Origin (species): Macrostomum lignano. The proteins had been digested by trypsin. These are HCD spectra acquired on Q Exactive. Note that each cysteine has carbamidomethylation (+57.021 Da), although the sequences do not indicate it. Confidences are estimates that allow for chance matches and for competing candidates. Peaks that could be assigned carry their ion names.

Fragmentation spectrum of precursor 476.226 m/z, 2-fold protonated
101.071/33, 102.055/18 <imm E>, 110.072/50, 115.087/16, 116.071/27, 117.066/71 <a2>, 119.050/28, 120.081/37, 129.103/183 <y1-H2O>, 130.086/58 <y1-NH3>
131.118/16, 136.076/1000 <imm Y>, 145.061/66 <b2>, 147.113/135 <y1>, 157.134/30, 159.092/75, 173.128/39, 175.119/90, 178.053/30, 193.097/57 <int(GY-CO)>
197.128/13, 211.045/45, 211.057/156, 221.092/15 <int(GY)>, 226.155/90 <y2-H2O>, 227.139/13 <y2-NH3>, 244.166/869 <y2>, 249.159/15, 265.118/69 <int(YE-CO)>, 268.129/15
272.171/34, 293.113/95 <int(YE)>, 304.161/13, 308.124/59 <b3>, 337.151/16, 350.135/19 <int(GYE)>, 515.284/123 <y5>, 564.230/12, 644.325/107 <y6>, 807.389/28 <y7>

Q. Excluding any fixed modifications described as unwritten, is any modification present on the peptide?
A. Modifications to report: none.

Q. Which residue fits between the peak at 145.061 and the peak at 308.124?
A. The observed gap, 163.063, agrees with the residue mass of tyrosine (Y), 163.063.

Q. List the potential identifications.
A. SGYEGVDPK (prob. 0.99)

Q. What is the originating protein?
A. Calponin-homology (CH) domain-containing protein (A0A1I8ITU4), residues 492 to 500; number of other genes with the same peptide: 2.

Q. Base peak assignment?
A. Peak at m/z 136.076, assigned imm Y: the immonium ion of tyrosine.

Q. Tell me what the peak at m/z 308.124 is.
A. The signal at m/z 308.124 is annotated b3: the first 3 residues (SGY), charge 1+.